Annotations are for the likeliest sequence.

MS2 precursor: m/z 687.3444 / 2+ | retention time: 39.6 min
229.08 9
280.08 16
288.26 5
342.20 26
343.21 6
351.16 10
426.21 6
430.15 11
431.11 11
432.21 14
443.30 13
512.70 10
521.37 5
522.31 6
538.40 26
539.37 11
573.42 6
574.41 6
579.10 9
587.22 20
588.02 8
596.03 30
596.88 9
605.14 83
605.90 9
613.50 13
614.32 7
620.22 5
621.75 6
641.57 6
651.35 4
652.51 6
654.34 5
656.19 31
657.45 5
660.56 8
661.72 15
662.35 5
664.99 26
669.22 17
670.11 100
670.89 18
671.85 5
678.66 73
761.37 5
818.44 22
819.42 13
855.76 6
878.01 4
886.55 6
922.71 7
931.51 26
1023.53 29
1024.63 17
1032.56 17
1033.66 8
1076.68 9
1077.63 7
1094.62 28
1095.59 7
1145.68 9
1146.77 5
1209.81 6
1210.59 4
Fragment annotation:
* 280.08 = y2
* 351.16 = y3
* 761.37 = y7
* 818.44 = y8
* 931.51 = y9
* 1032.56 = y10
* 1145.68 = y11
* 573.42 = y11^2+
* 229.08 = b2
* 342.20 = b3
* 443.30 = b4
* 613.50 = b6
* 1023.53 = b10
* 1094.62 = b11
* 605.14 = b12^2+
* 426.21 = b4-17
* 538.40 = b5-18
* 1076.68 = b11-18
* 596.03 = b12-18^2+
* 678.66 = precursor-18^2+
* 614.32 = b6 M+1
* 819.42 = y8 M+1
* 1024.63 = b10 M+1
* 1033.66 = y10 M+1
* 1095.59 = b11 M+1
* 1146.77 = y11 M+1
Sequence: NNLTLGTHATANF
Conf.: 99%
Modifications: none | Formula: C59H92N18O20 | Theoretical neutral mass: 1372.6735 Da | Error: +0.5 ppm | Intensity explained: 54% | Bond coverage: 8 of 12 | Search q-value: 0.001 | From protein: Proteasome subunit beta (ACA1_264010, L8H455) | Protein positions: 72-84 | Residues whose order the peaks leave open: T7-T10

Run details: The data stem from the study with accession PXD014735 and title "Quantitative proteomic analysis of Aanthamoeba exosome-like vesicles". The specimen is from Acanthamoeba castellanii. Sample conditions: strain: ATCC 30010; material: extracellular vesicles from culture supernatant; medium: PYG medium (proteose peptone yeast extract glucose); extract: exosome-like vesicle protein, trypsin digest, desalted. The proteins underwent trypsin digestion. Data were collected with CID fragmentation on LTQ Orbitrap. Fragments were measured at unit resolution, so match them within 0.5 m/z.